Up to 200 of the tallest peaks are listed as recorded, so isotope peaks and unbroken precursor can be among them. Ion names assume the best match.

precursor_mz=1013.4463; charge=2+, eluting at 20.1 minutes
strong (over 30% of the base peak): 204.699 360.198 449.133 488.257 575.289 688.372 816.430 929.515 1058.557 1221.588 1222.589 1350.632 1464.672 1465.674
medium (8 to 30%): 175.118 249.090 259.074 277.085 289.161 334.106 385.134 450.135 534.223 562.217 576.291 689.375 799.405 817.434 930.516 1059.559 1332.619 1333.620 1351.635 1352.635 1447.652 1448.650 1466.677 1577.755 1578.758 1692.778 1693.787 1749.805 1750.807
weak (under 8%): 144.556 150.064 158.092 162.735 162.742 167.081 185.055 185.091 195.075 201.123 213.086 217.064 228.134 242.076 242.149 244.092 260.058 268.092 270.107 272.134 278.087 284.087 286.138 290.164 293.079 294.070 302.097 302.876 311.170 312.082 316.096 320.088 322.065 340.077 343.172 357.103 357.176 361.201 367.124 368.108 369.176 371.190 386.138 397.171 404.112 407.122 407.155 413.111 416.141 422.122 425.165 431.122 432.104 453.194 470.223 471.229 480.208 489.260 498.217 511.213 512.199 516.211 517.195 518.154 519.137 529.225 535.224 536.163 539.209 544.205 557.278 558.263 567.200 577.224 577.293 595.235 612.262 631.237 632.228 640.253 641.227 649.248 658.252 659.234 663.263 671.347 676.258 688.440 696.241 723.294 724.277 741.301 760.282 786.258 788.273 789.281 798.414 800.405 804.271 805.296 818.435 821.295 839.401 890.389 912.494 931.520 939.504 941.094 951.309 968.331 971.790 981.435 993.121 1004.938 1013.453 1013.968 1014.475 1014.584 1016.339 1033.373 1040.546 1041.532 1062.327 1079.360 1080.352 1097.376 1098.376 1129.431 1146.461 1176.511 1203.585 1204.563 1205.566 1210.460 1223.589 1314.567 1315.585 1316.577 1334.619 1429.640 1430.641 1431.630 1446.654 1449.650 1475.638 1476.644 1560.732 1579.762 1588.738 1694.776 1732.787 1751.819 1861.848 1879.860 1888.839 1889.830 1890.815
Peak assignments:
y1 +R	175.12
y2 +N	289.16
y3 +A	360.20
y4 +Q	488.26
y5 +S	575.29
y6 +L	688.37
y7 +Q	816.43
y8 +I	929.52
y9 +E	1058.56
y10 +M[Dioxidation]	1221.59
y11 +E	1350.63
y12 +N	1464.67
y13 +L	1577.76
y14 +D	1692.78
y15 +G	1749.81
b2 +M[Oxidation]E	277.09
b3 +G	334.11
b4 +D	449.13
b5 +L	562.22
b6 +N	676.26
b7 +E	805.30
b8 +M[Dioxidation]	968.33
b9 +E	1097.38
b10 +I	1210.46
y1-17	158.09
y2-17	272.13
y3-17	343.17
y4-17	471.23
y5-18	557.28
y5-17	558.26
y6-17	671.35
y7-18	798.41
y7-17	799.41
y8-17	912.49
y9-18	1040.55
y9-17	1041.53
y10-18	1203.59
y10-17	1204.56
y11-18	1332.62
y12-18	1446.65
y12-17	1447.65
y13-17	1560.73
y15-17	1732.79
b2-64	213.09
b2-18	259.07
b3-64	270.11
b3-18	316.10
b4-64	385.13
b4-18	431.12
b5-64	498.22
b5-18	544.21
b6-64	612.26
b6-18	658.25
b6-17	659.23
b7-64	741.30
b7-17	788.27
b8-17	951.31
b9-64	1033.37
b9-18	1079.36
b9-17	1080.35
b10-64	1146.46
a2	249.09
a5	534.22
parent-17^2	1004.94
int. LS	201.12
int. LN	228.13
int. IQ	242.15
int. NE	244.09
int. EGD-18	284.09
int. GDL	286.14
int. EM[Dioxidation]	293.08
int. EGD	302.10
int. LNE	357.18
int. EIQ	371.19
int. EM[Dioxidation]E-18	404.11
int. NEM[Dioxidation]	407.12
int. EM[Dioxidation]E	422.12
int. NEM[Dioxidation]E	536.16
b2 M+1	278.09
y2 M+1	290.16
y3 M+1	361.20
b4-64 M+1	386.14
b4 M+1	450.14
y4 M+1	489.26
a5 M+1	535.22
y5 M+1	576.29
y5 M+2	577.29
y6 M+1	689.38
b7-17 M+1	789.28
y7-17 M+1	800.41
y7 M+1	817.43
y7 M+2	818.44
y8 M+1	930.52
y8 M+2	931.52
y9 M+1	1059.56
b9 M+1	1098.38
y10-17 M+1	1205.57
y10 M+1	1222.59
y10 M+2	1223.59
y11-18 M+1	1333.62
y11-18 M+2	1334.62
y11 M+1	1351.64
y11 M+2	1352.64
y12-17 M+1	1448.65
y12-17 M+2	1449.65
y12 M+1	1465.67
y12 M+2	1466.68
y13 M+1	1578.76
y13 M+2	1579.76
y14 M+1	1693.79
y14 M+2	1694.78
y15 M+1	1750.81
y15 M+2	1751.82
Putative peptide: M[Oxidation]EGDLNEM[Dioxidation]EIQLSQANR (90%)
Modifications: oxidation on M1 and dioxidation on M8 | Chemical formula: C79H132N24O34S2 | Calculated monoisotopic mass: 2024.8779 Da | Precursor mass error: +0.1 ppm | Explained intensity: 83% | Cleavages seen: 15 of 16 | Precursor neutral mass: 2024.878 Da

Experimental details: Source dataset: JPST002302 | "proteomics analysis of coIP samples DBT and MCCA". Derived from Mus musculus. Sample conditions: genotype: wild type; treatment: anti-MCCA antibody pull-down. Proteins were subjected to digestion with trypsin. MS2 spectra: HCD, acquired on Q Exactive.